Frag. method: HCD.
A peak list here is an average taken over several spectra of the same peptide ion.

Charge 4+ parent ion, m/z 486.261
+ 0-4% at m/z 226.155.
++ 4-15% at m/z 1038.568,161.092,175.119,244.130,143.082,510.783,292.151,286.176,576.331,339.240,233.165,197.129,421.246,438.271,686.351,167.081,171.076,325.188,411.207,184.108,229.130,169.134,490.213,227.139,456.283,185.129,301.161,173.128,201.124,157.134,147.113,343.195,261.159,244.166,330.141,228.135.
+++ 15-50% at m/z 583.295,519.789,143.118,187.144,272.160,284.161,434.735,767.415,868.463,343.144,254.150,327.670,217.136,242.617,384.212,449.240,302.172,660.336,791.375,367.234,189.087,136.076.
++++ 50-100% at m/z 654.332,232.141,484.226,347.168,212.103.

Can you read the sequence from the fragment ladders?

The precursor at m/z 486.261 with charge 4+ has a neutral mass of 1941.015 Da.

We read the y series from the C-terminus, starting from water plus a proton (19.018):
y1 175.119: +156.101 = R
y2 232.141: +57.022 = G
y3 347.168: +115.027 = tentatively D
y4 484.226: +137.058 = H
y5 583.295: +99.069 = V
y6 654.332: +71.037 = A
y7 767.415: +113.083 = L/I
y8 868.463: +101.048 = T
y10 1038.568: +170.105 = possibly A + V, or G + L/I
What remains between the final y ion and the whole peptide (MH+)? 903.45 = residues left unassigned

The b-ion series, read from the N-terminus, with a start of 1.007 (one proton):
b2 189.087: +188.080 = possibly G + M, or S + T
b3 302.172: +113.085 = L/I
b4 449.240: +147.068 = F
b6 660.336: +211.096 = possibly N + P
b7 791.375: +131.039 = M

b 791.375 plus y 1038.568 differs from the neutral mass plus two protons by 113.09 = L/I

From these steps alone: [188.080]LF[211.096]ML[170.105]TLAVH[115.027]GR. L = Leu or Ile.

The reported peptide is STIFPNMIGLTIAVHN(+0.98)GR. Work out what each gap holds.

ST weighs 188.080, for the gap of 188.080.
PN weighs 211.096, for the gap of 211.096.
GL weighs 170.106, for the gap of 170.105.
N(+0.98) weighs 115.027, for the gap of 115.027.
The peptide's calculated mass is 1941.014 Da.

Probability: 99%
Peaks accounted for:
- y6, 654.33
- y2, 232.14
- y4, 484.23
- y3, 347.17
- int. PN, 212.10
- y5, 583.30
- y10^2, 519.79
- int. GLT, 272.16
- b3-18, 284.16
- y8^2, 434.74
- y7, 767.42
- y8, 868.46
- int. PNM, 343.14
- int. GLT-18, 254.15
- y6^2, 327.67
- y4^2, 242.62
- y7^2, 384.21
- b4, 449.24
- b3, 302.17
- b6, 660.34
- b7, 791.38
- b2, 189.09
- y10, 1038.57
- a2, 161.09
- y1, 175.12
- y10-18^2, 510.78
- y5^2, 292.15
- int. TIA, 286.18
- y11^2, 576.33
- int. IF-28, 233.17
- a4, 421.25
- b2-18, 171.08
- int. PN-28, 184.11
- int. FPNM, 490.21
- int. IA, 185.13
- int. IA-28, 157.13
- int. IF, 261.16
- y3-17, 330.14